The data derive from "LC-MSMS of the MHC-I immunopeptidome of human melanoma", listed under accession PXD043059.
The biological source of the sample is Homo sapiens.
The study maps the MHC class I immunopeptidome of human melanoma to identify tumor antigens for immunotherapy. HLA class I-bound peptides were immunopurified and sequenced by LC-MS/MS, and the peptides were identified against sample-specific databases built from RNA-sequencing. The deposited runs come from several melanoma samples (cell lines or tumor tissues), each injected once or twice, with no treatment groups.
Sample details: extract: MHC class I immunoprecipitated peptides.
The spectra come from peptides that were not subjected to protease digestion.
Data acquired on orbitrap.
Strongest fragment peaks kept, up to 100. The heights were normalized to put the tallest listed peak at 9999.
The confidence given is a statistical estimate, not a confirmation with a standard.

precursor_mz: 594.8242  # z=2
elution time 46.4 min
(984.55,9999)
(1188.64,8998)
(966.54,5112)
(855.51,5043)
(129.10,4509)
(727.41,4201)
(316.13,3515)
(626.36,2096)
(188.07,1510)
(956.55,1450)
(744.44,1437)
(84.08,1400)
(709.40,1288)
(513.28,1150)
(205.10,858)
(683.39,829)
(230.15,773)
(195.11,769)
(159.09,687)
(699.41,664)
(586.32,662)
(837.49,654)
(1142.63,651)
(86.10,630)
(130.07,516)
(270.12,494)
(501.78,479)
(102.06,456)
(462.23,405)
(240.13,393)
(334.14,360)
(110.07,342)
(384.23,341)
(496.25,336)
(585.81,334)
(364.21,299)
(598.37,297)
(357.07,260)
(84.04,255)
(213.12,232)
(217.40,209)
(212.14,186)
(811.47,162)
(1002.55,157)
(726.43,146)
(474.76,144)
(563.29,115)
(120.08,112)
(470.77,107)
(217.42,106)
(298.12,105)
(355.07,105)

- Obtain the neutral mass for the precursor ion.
  1187.634 Da, obtained as 2 × (m/z − 1.00728).

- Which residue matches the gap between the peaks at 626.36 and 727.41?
  The peaks are 101.05 apart, matching threonine (T) with residue mass 101.05.

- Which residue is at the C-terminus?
  The residue is tryptophan (W).

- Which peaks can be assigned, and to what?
  84.04: immonium E-H2O, 84.08: immonium K-NH3, 86.10: immonium L/I, 102.06: immonium E, 159.09: immonium W, 205.10: y1+, 212.14: internal-TK-H2O, 230.15: internal-TK, 316.13: y2-H2O+, 334.14: y2+, 364.21: b6++, 384.23: b3+, 462.23: y3+, 496.25: b4-NH3+, 513.28: b4+, 585.81: precursor-H2O++, 586.32: precursor-NH3++, 598.37: a5+, 626.36: b5+, 699.41: a6+, 709.40: b6-H2O+, 727.41: b6+, 837.49: b7-H2O+, 855.51: b7+, 956.55: a8+, 966.54: b8-H2O+, 984.55: b8+, 1188.64: precursor+

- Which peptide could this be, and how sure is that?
  RVQELTKEW, probability 0.99

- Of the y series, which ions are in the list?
  y1, y2 and y3.